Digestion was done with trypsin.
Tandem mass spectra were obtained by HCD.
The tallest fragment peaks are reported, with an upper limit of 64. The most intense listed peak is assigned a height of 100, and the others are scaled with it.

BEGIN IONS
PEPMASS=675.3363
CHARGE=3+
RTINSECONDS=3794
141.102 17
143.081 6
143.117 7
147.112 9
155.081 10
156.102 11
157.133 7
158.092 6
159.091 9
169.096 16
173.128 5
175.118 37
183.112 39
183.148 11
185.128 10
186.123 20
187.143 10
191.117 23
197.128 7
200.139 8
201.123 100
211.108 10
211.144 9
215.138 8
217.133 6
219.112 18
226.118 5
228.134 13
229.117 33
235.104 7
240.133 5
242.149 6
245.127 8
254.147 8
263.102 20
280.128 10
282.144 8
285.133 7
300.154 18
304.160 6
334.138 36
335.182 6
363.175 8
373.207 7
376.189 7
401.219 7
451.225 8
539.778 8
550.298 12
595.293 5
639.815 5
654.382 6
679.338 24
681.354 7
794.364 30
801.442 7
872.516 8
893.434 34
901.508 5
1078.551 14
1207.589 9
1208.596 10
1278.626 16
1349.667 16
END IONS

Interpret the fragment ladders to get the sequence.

From precursor m/z 675.3363 and charge 3+, the neutral mass comes to 2022.987 Da.

Start at 19.018 (water plus a proton) and follow the y series from the C-terminus:
y1 175.118: +156.100 = R
y2 304.160: +129.042 = E
y3 451.225: +147.065 = F
y4 550.298: +99.073 = V
y5 679.338: +129.040 = E
y6 794.364: +115.026 = D
y7 893.434: +99.070 = V
y8 1078.551: +185.117 = K(+57.02)
y9 1207.589: +129.038 = E
y10 1278.626: +71.037 = A
y11 1349.667: +71.041 = A
End of the y ladder to MH+: 674.33 = an open gap

b series, reading in from the N-terminus, initial value a proton (1.007):
b2 229.117: +228.110 = a gap that could be D + L/I, or E + V, or M + P
b3 300.154: +71.037 = A

Across the two ladders, b 300.154 to the complement of y 1349.667: 375.18 = an open gap

So far the sequence reads <228.110>A<375.18>AAEK[Carbamidomethyl]VDEVFER, with masses in place of the unread parts.

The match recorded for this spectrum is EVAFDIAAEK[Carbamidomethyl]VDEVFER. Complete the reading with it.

Gap 228.110 -> EV (228.111)
Gap 375.18 -> FDI (375.179)
Calculated mass 2022.990 Da; observed 2022.987 Da.

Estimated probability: 0.90
Annotated peaks:
| m/z | ion |
|---|---|
| 175.118 | y1 |
| 304.160 | y2 |
| 451.225 | y3 |
| 226.118 | y3²⁺ |
| 550.298 | y4 |
| 679.338 | y5 |
| 794.364 | y6 |
| 893.434 | y7 |
| 1078.551 | y8 |
| 539.778 | y8²⁺ |
| 1207.589 | y9 |
| 1278.626 | y10 |
| 639.815 | y10²⁺ |
| 1349.667 | y11 |
| 229.117 | b2 |
| 300.154 | b3 |
| 158.092 | y1-NH3 |
| 595.293 | y9-H2O²⁺ |
| 211.108 | b2-H2O |
| 282.144 | b3-H2O |
| 201.123 | a2 |
| 143.081 | internal AA |
| 157.133 | internal IA-CO |
| 185.128 | internal IA |
| 191.117 | internal AF-CO |
| 219.112 | internal AF |
| 263.102 | internal FD |
| 334.138 | internal AFD |
| 1208.596 | y9 isotope |